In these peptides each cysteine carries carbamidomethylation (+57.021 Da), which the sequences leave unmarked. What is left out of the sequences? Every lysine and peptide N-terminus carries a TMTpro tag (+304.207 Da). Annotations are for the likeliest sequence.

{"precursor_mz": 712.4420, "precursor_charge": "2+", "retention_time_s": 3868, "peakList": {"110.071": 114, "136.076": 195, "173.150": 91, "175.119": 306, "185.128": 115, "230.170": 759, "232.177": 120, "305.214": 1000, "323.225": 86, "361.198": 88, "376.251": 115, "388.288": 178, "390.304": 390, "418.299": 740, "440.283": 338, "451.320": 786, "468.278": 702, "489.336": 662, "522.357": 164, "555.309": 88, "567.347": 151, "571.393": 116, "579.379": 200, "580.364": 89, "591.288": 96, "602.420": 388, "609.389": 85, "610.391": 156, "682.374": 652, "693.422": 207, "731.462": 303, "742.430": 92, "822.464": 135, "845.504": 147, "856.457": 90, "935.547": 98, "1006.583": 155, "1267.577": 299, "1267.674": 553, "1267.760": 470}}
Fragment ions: 185.128 (int(AL)), 305.214 (whole tag), 390.304 (a1), 418.299 (b1), 451.320 (y1), 468.278 (y5^2), 489.336 (b2), 579.379 (y2), 602.420 (b3), 693.422 (y3), 731.462 (b4), 822.464 (y4), 845.504 (b5), 935.547 (y5), 1006.583 (y6)
Likeliest peptide: IALENQK - 95%
Formula: C51[13C]14H112N12[15N]4O18 | Calculated monoisotopic mass: 1422.8692 Da | Error: +0.2 ppm | Matched intensity: 52% | Protein match: Syntaxin-4 (Stx4, P70452) | Protein positions: 261-267 | Neutral mass: 1422.869 Da

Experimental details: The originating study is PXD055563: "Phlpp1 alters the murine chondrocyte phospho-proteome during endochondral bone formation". The biological source of the sample is Mus musculus. The sample: material: chondrocytes; extract: total protein (unenriched); fraction: 09. The peptides come from proteins digested with trypsin. Measurements were performed with Orbitrap Fusion Lumos as the instrument.